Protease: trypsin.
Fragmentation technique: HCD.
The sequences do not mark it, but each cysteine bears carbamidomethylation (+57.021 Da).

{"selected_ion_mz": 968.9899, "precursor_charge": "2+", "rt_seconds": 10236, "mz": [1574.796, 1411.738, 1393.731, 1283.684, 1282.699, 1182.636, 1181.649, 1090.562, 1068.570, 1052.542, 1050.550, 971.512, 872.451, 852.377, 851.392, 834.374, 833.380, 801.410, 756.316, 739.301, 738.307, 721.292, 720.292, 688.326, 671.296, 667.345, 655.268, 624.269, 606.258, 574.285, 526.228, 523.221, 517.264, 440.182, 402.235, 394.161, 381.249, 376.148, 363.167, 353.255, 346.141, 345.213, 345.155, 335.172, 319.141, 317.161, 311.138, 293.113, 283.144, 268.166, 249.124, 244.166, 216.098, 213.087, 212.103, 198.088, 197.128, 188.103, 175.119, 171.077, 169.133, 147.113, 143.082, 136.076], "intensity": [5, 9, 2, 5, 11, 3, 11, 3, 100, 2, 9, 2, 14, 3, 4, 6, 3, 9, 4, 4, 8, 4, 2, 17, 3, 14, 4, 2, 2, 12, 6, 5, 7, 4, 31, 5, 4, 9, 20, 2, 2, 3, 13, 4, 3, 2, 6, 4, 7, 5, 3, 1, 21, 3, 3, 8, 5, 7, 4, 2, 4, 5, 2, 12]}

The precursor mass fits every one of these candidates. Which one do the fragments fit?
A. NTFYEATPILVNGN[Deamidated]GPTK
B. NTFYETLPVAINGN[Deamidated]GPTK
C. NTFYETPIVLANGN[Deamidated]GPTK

It is B, NTFYETLPVAINGN[Deamidated]GPTK. Matched b and y ions by option: 13 for A, 19 for B and 17 for C.

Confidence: 99%
Ion assignments: imm. Y at 136.08; y1 at 147.11; int. PV-28 at 169.13; a2 at 188.10; int. PV at 197.13; b2-18 at 198.09; b2 at 216.10; int. TF at 249.12; int. PVA at 268.17; int. FY-28 at 283.14; int. YE at 293.11; int. FY at 311.14; a3 at 335.17; b3-18 at 345.16; y3 at 345.21; b3-17 at 346.14; b3 at 363.17; int. YET-18 at 376.15; int. LPVA at 381.25; int. YET at 394.16; y4 at 402.24; int. FYE at 440.18; y5 at 517.26; b4 at 526.23; y6 at 574.29; b5 at 655.27; y7-17 at 671.30; y7 at 688.33; b6-18 at 738.31; b6-17 at 739.30; b6 at 756.32; y8 at 801.41; b7-18 at 851.39; b7-17 at 852.38; y9 at 872.45; y10 at 971.51; y11-18 at 1050.55; y11 at 1068.57; y12 at 1181.65; y13 at 1282.70; y14-18 at 1393.73; y14 at 1411.74; y15 at 1574.80